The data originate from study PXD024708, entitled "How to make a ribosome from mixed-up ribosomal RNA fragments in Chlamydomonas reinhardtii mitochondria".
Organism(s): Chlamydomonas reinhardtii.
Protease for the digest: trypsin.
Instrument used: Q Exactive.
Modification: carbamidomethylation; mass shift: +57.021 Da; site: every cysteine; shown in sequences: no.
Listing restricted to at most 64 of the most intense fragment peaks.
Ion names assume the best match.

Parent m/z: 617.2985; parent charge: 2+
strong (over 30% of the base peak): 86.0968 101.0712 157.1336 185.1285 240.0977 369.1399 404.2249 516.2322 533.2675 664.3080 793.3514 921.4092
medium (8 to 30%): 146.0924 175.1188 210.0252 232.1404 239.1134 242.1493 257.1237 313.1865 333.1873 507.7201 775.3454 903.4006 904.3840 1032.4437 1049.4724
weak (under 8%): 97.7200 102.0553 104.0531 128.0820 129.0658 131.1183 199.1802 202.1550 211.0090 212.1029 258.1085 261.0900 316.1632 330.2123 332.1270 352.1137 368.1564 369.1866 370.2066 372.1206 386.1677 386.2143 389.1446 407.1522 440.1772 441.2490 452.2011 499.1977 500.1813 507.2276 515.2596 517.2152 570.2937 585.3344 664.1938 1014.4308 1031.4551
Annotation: Imm-L/I = 86.10, Imm-Q = 101.07, Imm-E = 102.06, Imm-M = 104.05, a2 = 157.13, y1 = 175.12, b2 = 185.13, y2 = 232.14, int. QE-H2O = 240.10, int. LQ = 242.15, int. QQ = 257.12, int. QE = 258.11, int. EM = 261.09, b3 = 313.19, y3-NH3 = 316.16, int. MEA = 332.13, y3 = 333.19, int. QQE-H2O = 368.16, int. LQQ = 370.21, int. QQE = 386.17, y4-H2O = 386.21, y4 = 404.22, b4 = 441.25, y8-H2O²⁺ = 452.20, y5-H2O = 515.26, y5 = 533.27, b5 = 570.29, y6 = 664.31, y7-H2O = 775.35, y7 = 793.35, y8-H2O = 903.40, y8-NH3 = 904.38, y8 = 921.41, y9-H2O = 1031.46, y9-NH3 = 1032.44, y9 = 1049.47
Candidates, best first: {"ALQQEMEATGR": 0.99}
Calculated mass: 1232.5819 Da; Precursor mass error: +0.4 ppm; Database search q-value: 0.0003; Protein: Small ribosomal subunit protein mS29 (CHLRE_03g176700v5, A0A2K3DXG4); Measured neutral mass: 1232.582 Da; Residues whose order the peaks leave open: A1-L2